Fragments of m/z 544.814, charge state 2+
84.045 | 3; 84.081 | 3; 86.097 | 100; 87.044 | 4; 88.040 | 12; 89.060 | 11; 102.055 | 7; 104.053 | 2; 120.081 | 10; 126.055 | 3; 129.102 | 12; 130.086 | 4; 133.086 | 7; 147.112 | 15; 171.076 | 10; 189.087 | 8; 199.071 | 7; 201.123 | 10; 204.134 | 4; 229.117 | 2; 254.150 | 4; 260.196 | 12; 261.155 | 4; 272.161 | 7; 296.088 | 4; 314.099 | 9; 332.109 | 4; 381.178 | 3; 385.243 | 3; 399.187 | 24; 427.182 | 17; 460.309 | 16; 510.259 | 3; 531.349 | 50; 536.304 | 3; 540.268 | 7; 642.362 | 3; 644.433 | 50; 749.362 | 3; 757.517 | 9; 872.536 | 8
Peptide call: ESDLLASILK
P(correct): 0.99
PTMs: none; Calculated mass: 1087.6125 Da; Matched intensity: 80%; Bond coverage: 7 of 9; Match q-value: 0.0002; Precursor neutral mass: 1087.613 Da; Order not shown by the fragments: E1-S2, S7-I8
Matched peaks: imm L/I = 86.097, y6 = 644.433, y5 = 531.349, b4-H2O = 427.182, y4 = 460.309, y1 = 147.112, imm D = 88.040, y1-H2O = 129.102, y2 = 260.196, SI internal = 201.123, y7 = 757.517, b3-H2O = 314.099, a2 = 189.087, y8 = 872.536, b2-H2O = 199.071, a1 = 102.055, LAS internal = 272.161, b5-H2O = 540.268, b3 = 332.109, LAS-H2O internal = 254.150, y1-NH3 = 130.086, LLAS internal = 385.243, imm E-H2O = 84.045, imm K-NH3 = 84.081, precursor-NH3 2+ = 536.304, DL internal = 229.117

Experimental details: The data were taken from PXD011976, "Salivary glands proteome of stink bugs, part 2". The biological source of the sample is Nezara viridula. Sample details: material: salivary glands; sex and stage: mature female; extract: soluble protein extract, trypsin digest. Cleavage enzyme: trypsin. MS/MS acquired on Q Exactive Plus.